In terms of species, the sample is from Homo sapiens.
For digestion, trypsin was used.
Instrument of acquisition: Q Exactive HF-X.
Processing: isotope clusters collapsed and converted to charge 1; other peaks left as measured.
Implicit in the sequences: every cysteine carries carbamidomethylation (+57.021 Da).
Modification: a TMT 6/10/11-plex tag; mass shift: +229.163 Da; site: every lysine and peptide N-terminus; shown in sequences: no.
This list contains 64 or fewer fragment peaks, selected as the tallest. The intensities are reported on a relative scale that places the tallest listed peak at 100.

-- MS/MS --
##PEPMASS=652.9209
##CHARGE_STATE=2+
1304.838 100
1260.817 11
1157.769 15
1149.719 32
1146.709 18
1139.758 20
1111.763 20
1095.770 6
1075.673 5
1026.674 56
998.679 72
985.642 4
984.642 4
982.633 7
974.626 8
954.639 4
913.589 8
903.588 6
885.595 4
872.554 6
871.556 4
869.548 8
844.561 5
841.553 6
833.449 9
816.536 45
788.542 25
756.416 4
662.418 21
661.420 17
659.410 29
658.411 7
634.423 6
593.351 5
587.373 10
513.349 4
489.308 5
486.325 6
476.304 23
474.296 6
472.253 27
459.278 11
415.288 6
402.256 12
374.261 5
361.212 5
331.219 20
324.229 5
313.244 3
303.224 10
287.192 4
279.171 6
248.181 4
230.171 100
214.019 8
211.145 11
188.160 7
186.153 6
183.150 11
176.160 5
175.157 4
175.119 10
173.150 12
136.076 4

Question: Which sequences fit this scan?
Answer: TAGKPILF (confidence 99%)

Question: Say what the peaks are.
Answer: [(230.171, "intact tag"), (279.171, "y2"), (303.224, "a1"), (324.229, "internal PIL"), (331.219, "b1"), (374.261, "a2"), (402.256, "b2"), (459.278, "b3"), (486.325, "internal AGK"), (489.308, "y4"), (788.542, "a4"), (816.536, "b4"), (885.595, "a5"), (903.588, "y6"), (913.589, "b5"), (974.626, "y7"), (998.679, "a6"), (1026.674, "b6"), (1111.763, "a7"), (1139.758, "b7"), (1304.838, "prec")]

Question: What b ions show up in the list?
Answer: b1, b2, b3, b4, b5, b6 and b7.

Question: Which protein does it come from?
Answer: Ceramide transfer protein (CERT1, Q9Y5P4), residues 617 to 624.